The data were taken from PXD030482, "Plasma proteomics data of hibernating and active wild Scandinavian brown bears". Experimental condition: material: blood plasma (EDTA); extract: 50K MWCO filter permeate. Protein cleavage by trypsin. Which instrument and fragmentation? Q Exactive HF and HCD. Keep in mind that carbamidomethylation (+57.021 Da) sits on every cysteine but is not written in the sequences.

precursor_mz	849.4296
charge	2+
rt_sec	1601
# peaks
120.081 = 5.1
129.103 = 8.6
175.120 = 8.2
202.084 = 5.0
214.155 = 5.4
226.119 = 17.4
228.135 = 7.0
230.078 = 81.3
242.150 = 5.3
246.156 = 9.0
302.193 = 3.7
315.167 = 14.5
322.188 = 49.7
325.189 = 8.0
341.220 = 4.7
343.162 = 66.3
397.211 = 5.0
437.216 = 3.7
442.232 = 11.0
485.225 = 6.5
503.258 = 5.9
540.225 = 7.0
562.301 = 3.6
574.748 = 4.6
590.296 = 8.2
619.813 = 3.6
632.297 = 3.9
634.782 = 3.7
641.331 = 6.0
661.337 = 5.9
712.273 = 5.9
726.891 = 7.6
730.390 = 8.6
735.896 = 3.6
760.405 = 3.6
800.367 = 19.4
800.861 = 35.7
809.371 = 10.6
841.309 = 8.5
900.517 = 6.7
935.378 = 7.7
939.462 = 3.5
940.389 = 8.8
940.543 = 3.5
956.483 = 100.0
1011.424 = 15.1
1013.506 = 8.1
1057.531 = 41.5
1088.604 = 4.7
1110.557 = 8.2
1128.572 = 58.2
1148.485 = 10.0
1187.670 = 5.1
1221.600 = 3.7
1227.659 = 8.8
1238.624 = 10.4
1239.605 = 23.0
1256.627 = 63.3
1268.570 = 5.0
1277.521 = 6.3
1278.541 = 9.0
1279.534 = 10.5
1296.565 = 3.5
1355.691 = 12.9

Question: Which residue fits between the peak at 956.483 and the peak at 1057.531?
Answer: The separation is 101.048, consistent with threonine (T) at residue mass 101.048.

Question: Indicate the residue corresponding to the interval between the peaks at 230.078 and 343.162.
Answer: Gap of 113.084 observed, consistent with residue mass 113.084 for leucine or isoleucine (L/I).

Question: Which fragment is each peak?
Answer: 175.120 (y_1 +R), 246.156 (y_2 +A), 503.258 (y_4 +QE), 730.390 (y_6 +NI), 956.483 (y_8 +PE), 1057.531 (y_9 +T), 1128.572 (y_10 +A), 1256.627 (y_11 +Q), 1355.691 (y_12 +V), 230.078 (b_2 +DN), 343.162 (b_3 +L), 442.232 (b_4 +V), 641.331 (b_6 +QA), 939.462 (y_8-NH3), 1110.557 (y_10-H2O), 1238.624 (y_11-H2O), 1239.605 (y_11-NH3), 619.813 (y_11-H2O 2+), 202.084 (a_2), 315.167 (a_3), 214.155 (internal-IQ-CO), 228.135 (internal-NL), 242.150 (internal-IQ), 341.220 (internal-LVQ)

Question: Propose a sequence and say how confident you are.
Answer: DNLVQATPENIQEAR
ID confidence: very high

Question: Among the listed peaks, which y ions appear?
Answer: y1, y2, y4, y6, y8, y9, y10, y11 and y12.

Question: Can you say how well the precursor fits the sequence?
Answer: Against the calculated m/z of 849.4263, the error is +3.9 ppm.